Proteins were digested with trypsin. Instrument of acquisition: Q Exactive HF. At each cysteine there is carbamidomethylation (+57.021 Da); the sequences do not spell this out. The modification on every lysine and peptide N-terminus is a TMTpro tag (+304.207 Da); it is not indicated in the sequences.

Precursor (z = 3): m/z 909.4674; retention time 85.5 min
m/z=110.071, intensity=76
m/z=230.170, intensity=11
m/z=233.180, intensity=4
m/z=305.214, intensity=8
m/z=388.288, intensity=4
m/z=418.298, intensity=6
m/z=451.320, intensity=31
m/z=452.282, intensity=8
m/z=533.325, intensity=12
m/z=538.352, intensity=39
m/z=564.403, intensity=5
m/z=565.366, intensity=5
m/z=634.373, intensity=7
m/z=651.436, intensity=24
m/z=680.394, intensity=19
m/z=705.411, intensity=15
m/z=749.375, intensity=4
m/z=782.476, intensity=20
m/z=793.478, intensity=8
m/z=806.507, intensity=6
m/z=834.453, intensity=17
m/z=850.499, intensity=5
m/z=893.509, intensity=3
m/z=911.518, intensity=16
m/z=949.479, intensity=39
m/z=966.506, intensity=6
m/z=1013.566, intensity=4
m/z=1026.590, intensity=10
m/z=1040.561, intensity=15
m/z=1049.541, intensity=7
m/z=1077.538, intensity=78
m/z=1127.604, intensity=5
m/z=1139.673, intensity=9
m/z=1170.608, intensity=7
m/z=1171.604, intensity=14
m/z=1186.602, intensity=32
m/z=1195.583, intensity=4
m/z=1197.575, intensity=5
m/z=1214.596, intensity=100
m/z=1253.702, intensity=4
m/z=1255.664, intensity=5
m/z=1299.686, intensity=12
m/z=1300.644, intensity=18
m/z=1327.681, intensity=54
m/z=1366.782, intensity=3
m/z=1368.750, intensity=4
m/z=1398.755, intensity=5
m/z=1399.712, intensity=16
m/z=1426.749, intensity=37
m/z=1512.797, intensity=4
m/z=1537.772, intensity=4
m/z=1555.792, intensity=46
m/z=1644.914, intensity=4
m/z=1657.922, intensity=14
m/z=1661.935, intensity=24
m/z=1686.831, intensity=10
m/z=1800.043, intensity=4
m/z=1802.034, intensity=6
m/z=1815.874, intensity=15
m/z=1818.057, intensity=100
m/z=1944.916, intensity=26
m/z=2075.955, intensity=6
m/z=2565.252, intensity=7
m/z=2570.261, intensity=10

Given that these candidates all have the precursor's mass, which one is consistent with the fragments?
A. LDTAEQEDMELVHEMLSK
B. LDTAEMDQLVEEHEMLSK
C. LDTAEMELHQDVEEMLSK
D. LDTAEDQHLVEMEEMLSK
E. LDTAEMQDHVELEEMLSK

Candidate D: LDTAEDQHLVEMEEMLSK. The counts of b and y ions that match are 13 for A, 13 for B, 15 for C, 25 for D and 15 for E.

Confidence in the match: 0.99
Matched peaks: 451.32 y1 +K; 538.35 y2 +S; 651.44 y3 +L; 782.48 y4 +M; 911.52 y5 +E; 1040.56 y6 +E; 1171.60 y7 +M; 1300.64 y8 +E; 1399.71 y9 +V; 1512.80 y10 +L; 418.30 b1 +L; 533.33 b2 +D; 634.37 b3 +T; 705.41 b4 +A; 834.45 b5 +E; 949.48 b6 +D; 1077.54 b7 +Q; 1214.60 b8 +H; 1327.68 b9 +L; 1426.75 b10 +V; 1555.79 b11 +E; 1686.83 b12 +M; 1815.87 b13 +E; 1944.92 b14 +E; 2075.96 b15 +M; 893.51 y5-H2O; 1197.58 b8-NH3; 1537.77 b11-H2O; 1049.54 a7; 1186.60 a8; 1299.69 a9; 1398.76 a10; 110.07 Imm-H; 305.21 tag ion